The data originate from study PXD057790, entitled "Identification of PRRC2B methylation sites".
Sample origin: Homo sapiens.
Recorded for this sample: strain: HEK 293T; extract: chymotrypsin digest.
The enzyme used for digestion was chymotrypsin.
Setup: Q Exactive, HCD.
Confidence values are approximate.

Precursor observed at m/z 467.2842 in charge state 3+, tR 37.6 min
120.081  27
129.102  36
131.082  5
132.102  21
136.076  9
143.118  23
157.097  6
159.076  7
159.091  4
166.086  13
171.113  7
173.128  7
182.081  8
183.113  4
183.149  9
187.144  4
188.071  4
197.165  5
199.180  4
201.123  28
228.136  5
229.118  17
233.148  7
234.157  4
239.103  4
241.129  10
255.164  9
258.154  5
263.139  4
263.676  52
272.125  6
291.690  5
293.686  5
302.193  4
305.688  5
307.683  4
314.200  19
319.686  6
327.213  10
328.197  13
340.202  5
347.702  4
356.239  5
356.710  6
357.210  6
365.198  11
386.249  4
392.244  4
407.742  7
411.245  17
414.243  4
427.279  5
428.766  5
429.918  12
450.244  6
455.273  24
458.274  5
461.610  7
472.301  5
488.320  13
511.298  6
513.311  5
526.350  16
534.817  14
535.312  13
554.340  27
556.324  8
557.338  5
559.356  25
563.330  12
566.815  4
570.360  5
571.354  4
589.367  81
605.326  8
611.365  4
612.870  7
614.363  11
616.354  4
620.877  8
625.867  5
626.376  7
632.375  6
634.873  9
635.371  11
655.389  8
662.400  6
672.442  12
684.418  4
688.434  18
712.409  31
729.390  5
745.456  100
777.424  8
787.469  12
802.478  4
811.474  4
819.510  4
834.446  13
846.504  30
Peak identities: y1 132.10, y2 233.15, y4 488.32, y5 589.37, y6 688.43, y7 745.46, y8 846.50, b2 171.11, b3 327.21, b4 455.27, b5 554.34, b6 655.39, b6²⁺ 328.20, b7 712.41, b7²⁺ 356.71, b8 811.47, b10²⁺ 534.82, b12²⁺ 634.87, y5-H2O 571.35, b6-NH3²⁺ 319.69, b7-H2O²⁺ 347.70, b12-H2O²⁺ 625.87, a2 143.12, a4 427.28, a7 684.42, prec-NH3³⁺ 461.61, internal GV-CO 129.10, internal TG-CO 131.08, internal GV 157.10, internal TG 159.08, internal VT-CO 173.13, internal VT-H2O 183.11, internal VT 201.12, internal QV 228.14, internal TR 258.15, internal VTGV 357.21, internal GVTR 414.24, internal TRVT 458.27, b12²⁺ iso1 635.37
Putative IDs:
1. GLRQVTGVTRVTI (confidence 0.99)
Calculated monoisotopic mass: 1398.8307 Da
Matched intensity: 53%
Backbone bonds with an ion: 11 of 12
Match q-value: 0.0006
From protein: Nascent polypeptide-associated complex subunit alpha (NACA, Q13765)
Position in protein: 84-96
Termini: one end was not made by the enzyme